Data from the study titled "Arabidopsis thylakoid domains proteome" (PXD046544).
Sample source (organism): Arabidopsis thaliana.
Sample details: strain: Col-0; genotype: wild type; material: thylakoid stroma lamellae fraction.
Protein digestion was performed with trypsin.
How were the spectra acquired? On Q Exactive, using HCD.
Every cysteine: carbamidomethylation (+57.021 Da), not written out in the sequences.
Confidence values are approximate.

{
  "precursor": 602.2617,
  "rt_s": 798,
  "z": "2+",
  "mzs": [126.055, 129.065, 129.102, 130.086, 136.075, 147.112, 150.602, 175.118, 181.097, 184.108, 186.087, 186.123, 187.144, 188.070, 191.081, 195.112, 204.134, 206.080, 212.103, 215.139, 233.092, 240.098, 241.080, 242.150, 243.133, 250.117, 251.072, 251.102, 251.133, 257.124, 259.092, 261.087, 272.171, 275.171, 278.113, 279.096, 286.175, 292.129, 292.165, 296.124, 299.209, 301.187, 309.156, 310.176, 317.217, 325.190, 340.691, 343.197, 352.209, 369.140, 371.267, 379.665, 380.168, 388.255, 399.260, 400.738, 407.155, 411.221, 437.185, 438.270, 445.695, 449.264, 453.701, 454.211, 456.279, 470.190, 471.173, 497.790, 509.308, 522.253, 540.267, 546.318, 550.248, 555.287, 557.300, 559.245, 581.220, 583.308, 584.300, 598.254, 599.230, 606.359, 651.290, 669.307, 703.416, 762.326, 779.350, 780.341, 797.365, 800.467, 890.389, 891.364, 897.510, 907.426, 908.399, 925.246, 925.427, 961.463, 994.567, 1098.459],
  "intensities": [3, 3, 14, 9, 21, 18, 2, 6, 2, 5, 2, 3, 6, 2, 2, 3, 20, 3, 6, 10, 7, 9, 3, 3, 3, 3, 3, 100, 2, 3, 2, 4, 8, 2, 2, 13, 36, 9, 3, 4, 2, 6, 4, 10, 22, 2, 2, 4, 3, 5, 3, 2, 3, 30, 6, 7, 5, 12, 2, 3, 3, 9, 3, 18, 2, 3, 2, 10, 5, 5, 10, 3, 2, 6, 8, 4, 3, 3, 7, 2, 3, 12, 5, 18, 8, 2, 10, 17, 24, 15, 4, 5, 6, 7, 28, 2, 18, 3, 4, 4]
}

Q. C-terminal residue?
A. Residue: lysine (K).

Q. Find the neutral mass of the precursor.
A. Neutral mass: 1202.509 Da; formula: (m/z − 1.00728) × 2.

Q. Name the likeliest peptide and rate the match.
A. DYQQEETYK
Confidence in the match: very strong, 99%

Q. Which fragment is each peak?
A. y_1-H2O 129.10 | y_1-NH3 130.09 | imm(Y) 136.08 | y_1 147.11 | internal EE-H2O 241.08 | a_2 251.10 | internal QQ 257.12 | internal EE 259.09 | b_2-H2O 261.09 | b_2 279.10 | internal YQ 292.13 | y_2-H2O 292.17 | y_2 310.18 | b_3 407.16 | y_3 411.22 | y_7-H2O++ 454.21 | y_4-H2O 522.25 | y_4 540.27 | y_5-H2O 651.29 | y_5 669.31 | y_6-H2O 779.35 | y_6-NH3 780.34 | y_6 797.37 | y_7-NH3 908.40 | y_7 925.43

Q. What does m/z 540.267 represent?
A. m/z 540.267 corresponds to y_4, i.e. the last 4 residues (ETYK), charge 1+.